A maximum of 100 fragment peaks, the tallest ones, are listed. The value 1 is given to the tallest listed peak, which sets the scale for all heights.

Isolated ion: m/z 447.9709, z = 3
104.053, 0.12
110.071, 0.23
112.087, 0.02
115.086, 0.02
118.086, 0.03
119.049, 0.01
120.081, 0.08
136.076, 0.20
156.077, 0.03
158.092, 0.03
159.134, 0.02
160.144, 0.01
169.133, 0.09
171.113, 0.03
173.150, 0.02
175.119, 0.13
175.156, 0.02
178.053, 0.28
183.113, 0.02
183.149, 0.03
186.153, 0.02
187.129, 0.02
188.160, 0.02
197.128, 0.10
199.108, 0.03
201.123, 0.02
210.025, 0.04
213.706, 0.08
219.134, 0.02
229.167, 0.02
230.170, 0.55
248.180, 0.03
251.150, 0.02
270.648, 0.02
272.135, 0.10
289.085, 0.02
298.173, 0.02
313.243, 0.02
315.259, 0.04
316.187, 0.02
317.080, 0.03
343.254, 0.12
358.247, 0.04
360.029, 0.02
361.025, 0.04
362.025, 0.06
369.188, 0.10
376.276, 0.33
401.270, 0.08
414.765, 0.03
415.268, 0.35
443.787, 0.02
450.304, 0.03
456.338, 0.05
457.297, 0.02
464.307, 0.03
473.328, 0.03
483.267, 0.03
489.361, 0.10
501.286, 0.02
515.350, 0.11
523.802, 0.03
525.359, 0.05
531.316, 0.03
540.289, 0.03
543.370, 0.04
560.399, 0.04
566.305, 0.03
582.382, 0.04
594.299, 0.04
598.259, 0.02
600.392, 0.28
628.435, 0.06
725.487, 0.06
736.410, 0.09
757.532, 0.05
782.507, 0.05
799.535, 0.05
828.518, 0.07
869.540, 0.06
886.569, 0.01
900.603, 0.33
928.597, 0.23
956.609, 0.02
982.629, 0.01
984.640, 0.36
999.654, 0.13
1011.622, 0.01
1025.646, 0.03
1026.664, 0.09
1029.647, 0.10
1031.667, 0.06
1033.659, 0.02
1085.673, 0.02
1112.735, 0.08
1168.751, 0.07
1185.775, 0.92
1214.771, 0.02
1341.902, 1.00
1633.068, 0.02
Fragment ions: imm. R-NH3 112.087, tag ion 230.170, a1 315.259, b1 343.254, y1 376.276, y6²⁺ 443.787, b2 456.338, y2-NH3 515.350, b3-H2O 525.359, b3 543.370, b4-H2O 582.382, b4 600.392, y3-NH3 628.435, y4-NH3 725.487, y5-NH3 782.507, y5 799.535, y6-NH3 869.540, y6 886.569, y7-NH3 982.629, y7 999.654, precursor 1341.902
Matches:
- [TMT6plex]-LISGPIRK[TMT6plex] (98%)
Modified residues: a TMT 6/10/11-plex tag on the N-terminus and a TMT 6/10/11-plex tag on K8
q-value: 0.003
Protein: Intersectin-1 (ITSN1, Q15811)
Position in protein: 968-975
Observed mass: 1340.891 Da
Order not fixed by the main ion series: P5-R7

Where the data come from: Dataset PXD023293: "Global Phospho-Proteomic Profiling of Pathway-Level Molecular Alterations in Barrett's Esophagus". The sample is from Homo sapiens. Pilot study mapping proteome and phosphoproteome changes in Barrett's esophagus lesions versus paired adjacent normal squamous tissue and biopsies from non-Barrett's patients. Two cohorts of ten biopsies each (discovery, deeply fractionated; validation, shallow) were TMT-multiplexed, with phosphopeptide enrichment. Biopsies lysed in 8 M urea, homogenized, reduced/alkylated, trypsin digested, TMT-11plex labelled and pooled; offline reverse-phase fractionation (discovery cohort); TiO2 phosphopeptide enrichment; Easy nLC 1200 nanoflow LC on Q Exactive HF-X, HCD; MaxQuant search. Experimental condition: material: esophageal biopsy; multiplexed: Barrett's esophagus, paired adjacent normal and non-Barrett's control biopsies. The proteins were cleaved with trypsin. Note that the instrument was Q Exactive HF-X. Processing: isotope clusters collapsed and converted to charge 1; other peaks left as measured.